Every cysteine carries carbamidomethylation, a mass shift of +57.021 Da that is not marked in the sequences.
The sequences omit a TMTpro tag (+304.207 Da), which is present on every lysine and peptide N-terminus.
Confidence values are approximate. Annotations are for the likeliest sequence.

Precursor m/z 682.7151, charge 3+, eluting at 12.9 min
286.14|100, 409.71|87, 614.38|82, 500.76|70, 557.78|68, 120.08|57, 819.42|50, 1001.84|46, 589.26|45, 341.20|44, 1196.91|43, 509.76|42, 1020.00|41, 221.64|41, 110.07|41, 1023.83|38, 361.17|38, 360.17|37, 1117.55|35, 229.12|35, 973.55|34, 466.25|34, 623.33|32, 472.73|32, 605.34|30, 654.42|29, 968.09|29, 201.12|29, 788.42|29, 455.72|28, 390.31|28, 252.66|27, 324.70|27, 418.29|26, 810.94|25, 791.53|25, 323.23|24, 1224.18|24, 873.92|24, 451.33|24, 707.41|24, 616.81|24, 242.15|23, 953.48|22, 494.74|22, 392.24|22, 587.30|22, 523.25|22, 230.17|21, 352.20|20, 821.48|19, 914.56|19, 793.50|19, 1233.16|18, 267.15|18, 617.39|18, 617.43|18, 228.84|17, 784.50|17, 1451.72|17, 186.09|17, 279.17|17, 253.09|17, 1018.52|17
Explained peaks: 110.07 = imm H; 120.08 = imm F; 221.64 = b1 2+; 352.20 = b3 2+; 392.24 = y7-H2O 2+; 409.71 = b4 2+; 466.25 = b5 2+; 500.76 = b6-H2O 2+; 509.76 = b6 2+; 557.78 = b7-H2O 2+; 623.33 = b8 2+; 914.56 = y8; 1018.52 = b6
Possible sequences:
1) HFNDISNLIASEIIR (98%)
Mods: only the fixed ones
Matched intensity: 27%
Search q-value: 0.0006
Source protein: Ras-specific guanine nucleotide-releasing factor 1 (RASGRF1, Q13972)
Protein positions: 1085-1099
Neutral mass: 2045.123 Da

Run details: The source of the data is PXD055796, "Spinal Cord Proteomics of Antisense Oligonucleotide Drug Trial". Material from Homo sapiens was analysed. Recorded for this sample: run type: fraction series; material: spinal cord tissue; extract: high-pH reversed-phase peptide fraction; fraction: 05. The digesting enzyme was trypsin. Fragment spectra were generated by HCD and measured on Orbitrap Astral.